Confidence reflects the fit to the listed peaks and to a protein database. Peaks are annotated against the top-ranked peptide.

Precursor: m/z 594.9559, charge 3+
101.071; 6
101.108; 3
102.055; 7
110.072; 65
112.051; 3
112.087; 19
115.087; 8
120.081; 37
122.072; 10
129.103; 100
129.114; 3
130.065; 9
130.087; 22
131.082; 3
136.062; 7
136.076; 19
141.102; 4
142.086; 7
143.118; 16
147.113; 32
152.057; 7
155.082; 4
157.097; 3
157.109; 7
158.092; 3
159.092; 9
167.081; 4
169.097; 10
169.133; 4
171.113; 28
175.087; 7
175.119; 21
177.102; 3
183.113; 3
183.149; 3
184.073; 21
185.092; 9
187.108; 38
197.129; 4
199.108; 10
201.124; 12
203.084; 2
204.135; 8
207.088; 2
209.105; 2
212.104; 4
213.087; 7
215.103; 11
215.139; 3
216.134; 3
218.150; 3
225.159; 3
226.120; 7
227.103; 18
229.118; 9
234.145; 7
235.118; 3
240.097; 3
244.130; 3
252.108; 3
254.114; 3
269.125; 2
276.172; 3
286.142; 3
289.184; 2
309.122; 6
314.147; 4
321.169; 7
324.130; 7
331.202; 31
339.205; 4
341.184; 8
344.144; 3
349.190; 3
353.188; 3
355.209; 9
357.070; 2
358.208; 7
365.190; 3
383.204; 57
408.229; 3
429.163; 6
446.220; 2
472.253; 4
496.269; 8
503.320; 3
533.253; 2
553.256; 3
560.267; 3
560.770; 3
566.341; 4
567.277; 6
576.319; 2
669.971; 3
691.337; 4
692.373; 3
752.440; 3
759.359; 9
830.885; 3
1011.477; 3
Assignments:
y1 +K	147.11
y2 +S	234.15
y3 +P	331.20
y4 +D	446.22
y5 +S	533.25
y7 +PE	759.36
y1-H2O	129.10
y1-NH3	130.09
y2-H2O	216.13
y3-H2O++	157.10
y4-NH3++	215.10
a1	101.11
immonium E	102.06
immonium F	120.08
immonium Y	136.08
Candidates:
- KYDLDFKNPESDPSK (strong)
Mods: none | Chemical formula: C79H119N19O28 | Share of listed intensity explained: 31% | Backbone bonds with an ion: 6 of 14 | Measured neutral mass: 1781.846 Da | Order not shown by the fragments: K1-N8, P9-E10

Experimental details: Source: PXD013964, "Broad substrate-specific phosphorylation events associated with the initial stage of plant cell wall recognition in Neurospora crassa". Organism(s): Neurospora crassa. Sample details: strain: FGSC 2489; genotype: wild type; medium: Vogel's salts, pre-grown on 2% sucrose; treatment: D-galacturonic acid + L-rhamnose; dose: 1 mM each; time: 2 minute; extract: IMAC phosphopeptide enrichment. Protein digestion was performed with trypsin. The mass spectrometer was Q Exactive.